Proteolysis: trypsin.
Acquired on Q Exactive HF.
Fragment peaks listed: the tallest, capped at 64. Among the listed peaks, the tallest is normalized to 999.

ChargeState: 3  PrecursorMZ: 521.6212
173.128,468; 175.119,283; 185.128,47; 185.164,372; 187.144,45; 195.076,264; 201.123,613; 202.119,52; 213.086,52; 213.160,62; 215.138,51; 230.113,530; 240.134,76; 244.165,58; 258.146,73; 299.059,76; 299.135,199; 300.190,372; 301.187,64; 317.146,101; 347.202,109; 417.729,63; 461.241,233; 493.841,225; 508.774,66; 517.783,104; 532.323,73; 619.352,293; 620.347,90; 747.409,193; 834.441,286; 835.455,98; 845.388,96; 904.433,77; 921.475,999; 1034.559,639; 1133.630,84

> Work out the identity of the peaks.
int. SL-CO at 173.128, y1 at 175.119, int. LV-CO at 185.164, int. SL at 201.123, a2 at 202.119, b2-NH3 at 213.086, int. LV at 213.160, b2 at 230.113, b3-H2O at 299.135, int. SLV at 300.190, b3 at 317.146, y3 at 347.202, y7²⁺ at 417.729, y8²⁺ at 461.241, y9-H2O²⁺ at 508.774, y9²⁺ at 517.783, y4 at 532.323, y5 at 619.352, y6 at 747.409, y7 at 834.441, y8 at 921.475, y9 at 1034.559, y10 at 1133.630

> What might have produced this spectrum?
TQSLVISSQSK(cam)TAR
P(correct): 90%